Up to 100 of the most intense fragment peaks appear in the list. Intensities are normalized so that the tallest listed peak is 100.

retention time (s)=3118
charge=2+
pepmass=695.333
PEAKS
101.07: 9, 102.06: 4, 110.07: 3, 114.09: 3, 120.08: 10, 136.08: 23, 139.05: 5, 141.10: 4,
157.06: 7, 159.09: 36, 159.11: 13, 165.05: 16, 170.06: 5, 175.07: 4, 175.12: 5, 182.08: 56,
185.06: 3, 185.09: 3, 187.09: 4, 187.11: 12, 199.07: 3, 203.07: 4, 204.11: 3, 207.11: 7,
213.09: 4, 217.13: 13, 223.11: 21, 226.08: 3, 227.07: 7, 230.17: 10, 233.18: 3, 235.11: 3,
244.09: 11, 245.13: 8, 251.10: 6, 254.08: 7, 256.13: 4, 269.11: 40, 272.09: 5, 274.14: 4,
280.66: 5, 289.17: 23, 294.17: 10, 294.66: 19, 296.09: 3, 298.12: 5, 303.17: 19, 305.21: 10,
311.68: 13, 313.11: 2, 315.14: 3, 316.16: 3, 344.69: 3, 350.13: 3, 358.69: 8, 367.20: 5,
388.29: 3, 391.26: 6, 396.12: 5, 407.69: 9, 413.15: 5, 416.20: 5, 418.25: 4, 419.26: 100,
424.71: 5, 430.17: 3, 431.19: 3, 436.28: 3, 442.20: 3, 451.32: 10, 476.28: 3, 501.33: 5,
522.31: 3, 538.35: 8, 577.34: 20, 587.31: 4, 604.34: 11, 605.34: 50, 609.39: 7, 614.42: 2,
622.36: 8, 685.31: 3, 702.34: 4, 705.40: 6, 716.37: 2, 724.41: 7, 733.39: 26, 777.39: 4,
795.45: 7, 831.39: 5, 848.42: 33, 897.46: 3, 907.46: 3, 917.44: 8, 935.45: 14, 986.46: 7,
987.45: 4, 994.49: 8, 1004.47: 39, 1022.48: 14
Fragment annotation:
mz,ion
182.08,y1 +Y
269.11,y2 +S
419.26,b1 +[+304.2071]-N
605.34,b2 +W
733.39,b3 +Q
848.42,b4 +D
935.45,b5 +S
1022.48,b6 +S
251.10,y2-H2O
716.37,b3-NH3
831.39,b4-NH3
917.44,b5-H2O
1004.47,b6-H2O
391.26,a1
577.34,a2
705.40,a3
907.46,a5
994.49,a6
157.06,SS-H2O internal
159.11,SV-CO internal
175.07,SS internal
185.06,DS-H2O internal
187.11,SV internal
203.07,DS internal
244.09,QD internal
256.13,SSV-H2O internal
274.14,SSV internal
315.14,WQ internal
430.17,WQD internal
101.07,imm. Q
136.08,imm. Y
159.09,imm. W
305.21,intact tag
Likeliest peptide: [+304.2071]-NWQDSSVSY (0.99)
Mods: a TMTpro tag on the N-terminus; Elemental formula: C55[13C]7H89N13[15N]2O21; Theoretical neutral mass: 1388.6533 Da; Intensity explained: 58%; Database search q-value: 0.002; Source protein: Protein MEMO1 (MEMO1, Q9Y316); Residues: 281-289; Species: Homo sapiens; Order not fixed by the main ion series: none

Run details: Biological source: Homo sapiens. Recorded for this sample: strain: PC3; fraction: 5. Digestion: trypsin. Instrument and fragmentation method: Q Exactive, HCD.